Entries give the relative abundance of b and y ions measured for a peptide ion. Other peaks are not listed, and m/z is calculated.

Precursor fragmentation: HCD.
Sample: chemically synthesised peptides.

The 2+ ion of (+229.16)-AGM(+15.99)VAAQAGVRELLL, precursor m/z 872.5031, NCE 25
245.186 3 y2
301.207 28 b1
358.229 9 b2
505.264 12 b3
604.333 12 b4
629.350 12 b11^2+
643.414 6 y5
675.370 10 b5
693.872 12 b12^2+
746.407 8 b6
750.414 25 b13^2+
799.504 8 y7
806.956 100 b14^2+
870.541 8 y8
874.465 13 b7
945.503 6 b8
998.599 5 y9
1069.636 10 y10
1101.592 4 b10
1140.674 13 y11
1239.742 5 y12
1386.777 2 y13
1443.799 3 y14

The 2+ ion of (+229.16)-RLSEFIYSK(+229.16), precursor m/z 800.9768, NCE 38
376.276 100 y1
386.271 87 b1
431.753 14 b5^2+
463.308 87 y2
499.355 20 b2
586.387 13 b3
626.371 74 y3
715.430 52 b4
739.455 27 y4
862.498 24 b5
886.524 38 y5
975.582 18 b6
1015.566 12 y6
1102.598 22 y7
1138.646 12 b7
1215.682 35 y8
1225.678 16 b8

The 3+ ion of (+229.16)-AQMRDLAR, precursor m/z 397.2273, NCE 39
175.119 100 y1
246.156 19 y2
301.207 38 b1
358.707 6 b4^2+
359.240 36 y3
381.208 2 y6^2+
416.221 46 b5^2+
429.266 35 b2
472.763 5 b6^2+
474.267 27 y4
560.306 12 b3
831.434 4 b5

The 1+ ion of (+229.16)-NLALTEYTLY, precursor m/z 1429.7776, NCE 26
344.213 6 b1
457.297 16 b2
528.334 31 b3
641.418 55 b4
742.466 37 b5
871.509 85 b6
1034.572 88 b7
1135.620 100 b8
1248.704 79 b9

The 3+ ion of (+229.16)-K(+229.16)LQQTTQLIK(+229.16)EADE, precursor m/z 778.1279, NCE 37
148.060 5 y1
263.087 7 y2
294.218 28 b1^2+
350.760 24 b2^2+
414.789 74 b3^2+
478.818 65 b4^2+
529.342 56 b5^2+
579.866 46 b6^2+
587.428 27 b1
643.895 100 b7^2+
700.437 42 b8^2+
756.979 12 b9^2+
820.425 47 y5
828.571 13 b3
933.509 31 y6
956.629 11 b4
1046.593 20 y7
1057.677 6 b5
1174.652 8 y8
1275.699 7 y9
1286.783 5 b7
1376.747 5 y10
1399.867 3 b8
1504.806 2 y11
1512.951 2 b9

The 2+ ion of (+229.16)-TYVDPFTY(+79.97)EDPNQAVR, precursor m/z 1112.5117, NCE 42
175.119 33 y1
274.187 5 y2
331.218 55 b1
345.224 5 y3
473.283 5 y4
494.281 36 b2
587.326 2 y5
593.350 12 b3
684.379 100 y6
708.377 42 b4
799.406 2 y7
805.429 1 b5
952.498 1 b6

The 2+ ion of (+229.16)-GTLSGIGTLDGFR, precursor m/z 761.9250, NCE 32
175.119 20 y1
287.192 5 b1
322.187 6 y2
379.209 100 y3
388.239 9 b2
494.236 2 y4
501.323 11 b3
588.355 8 b4
645.377 10 b5
708.367 1 y6
758.461 13 b6
765.389 6 y7
815.482 5 b7
878.473 2 y8
916.530 7 b8
935.495 4 y9
1022.527 5 y10
1029.614 3 b9
1135.611 2 y11
1144.641 27 b10
1201.663 2 b11
1236.658 1 y12
1348.731 2 b12

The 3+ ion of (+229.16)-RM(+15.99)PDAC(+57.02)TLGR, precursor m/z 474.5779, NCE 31
175.119 19 y1
193.639 11 b1^2+
232.140 8 y2
267.157 13 b2^2+
303.655 5 y5^2+
345.224 10 y3
373.197 54 b4^2+
386.271 1 b1
408.715 3 b5^2+
445.213 5 y8^2+
446.272 28 y4
488.731 4 b6^2+
539.255 10 b7^2+
595.797 6 b8^2+
606.303 24 y5
624.307 9 b9^2+
677.340 100 y6
792.367 5 y7
889.420 22 y8

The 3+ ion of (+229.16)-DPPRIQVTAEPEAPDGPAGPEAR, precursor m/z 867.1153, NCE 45
175.119 31 y1
246.156 38 y2
345.197 100 b1
348.206 5 b4^2+
404.748 1 b5^2+
442.250 13 b2
468.777 3 b6^2+
472.251 7 y4
518.311 2 b7^2+
529.273 11 y5
568.835 4 b8^2+
600.310 5 y6
604.353 4 b9^2+
668.875 7 b10^2+
697.363 6 y7
717.401 3 b11^2+
754.384 57 y8
781.922 3 b12^2+
869.411 4 y9
966.464 4 y10
1037.501 2 y11
1263.596 3 y13

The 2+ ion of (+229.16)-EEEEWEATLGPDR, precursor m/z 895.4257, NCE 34
175.119 100 y1
359.213 49 b1
387.199 11 y3
444.220 31 y4
488.255 38 b2
557.304 13 y5
617.298 37 b3
658.352 14 y6
729.389 53 y7
746.341 63 b4
858.432 15 y8
932.420 29 b5
1044.511 31 y9
1061.463 50 b6
1132.500 30 b7
1173.553 22 y10
1233.547 25 b8
1302.596 17 y11
1346.631 8 b9
1403.653 13 b10
1431.639 19 y12
1615.733 12 b12

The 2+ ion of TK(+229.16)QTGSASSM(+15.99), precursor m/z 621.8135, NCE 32
166.053 58 y1
253.085 63 y2
340.117 36 y3
411.154 8 y4
459.313 24 b2
495.775 7 b8^2+
587.371 23 b3
688.419 21 b4
745.441 23 b5
832.473 42 b6
903.510 100 b7
990.542 79 b8
1077.574 33 b9

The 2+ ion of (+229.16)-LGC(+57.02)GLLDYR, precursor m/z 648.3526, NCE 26
175.119 6 y1
338.182 100 y2
343.254 5 b1
400.276 1 b2
560.306 1 b3
617.328 2 b4
730.412 5 b5
736.399 1 y6
843.496 4 b6
953.451 5 y8
958.523 87 b7
1121.586 3 b8

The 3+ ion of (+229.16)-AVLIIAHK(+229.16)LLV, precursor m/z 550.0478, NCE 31
231.170 4 y2
400.276 7 b2
419.789 43 y5^2+
455.308 18 y6^2+
474.316 43 b7^2+
511.850 7 y7^2+
513.360 46 b3
626.444 100 b4
652.945 11 b8^2+
701.512 39 y4
739.528 39 b5
810.565 50 b6
838.571 36 y5
909.608 25 y6
1022.692 4 y7

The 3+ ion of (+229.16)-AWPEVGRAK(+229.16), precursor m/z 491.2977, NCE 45
301.207 92 b1
302.211 11 y3^2+
330.721 2 y4^2+
376.276 42 y1
380.256 18 y5^2+
447.313 42 y2
487.287 100 b2
493.303 23 y7^2+
513.290 2 b7^2+
584.339 7 b3
660.435 3 y4
713.382 33 b4
759.504 5 y5
812.450 9 b5
869.472 3 b6
888.546 4 y6
985.599 25 y7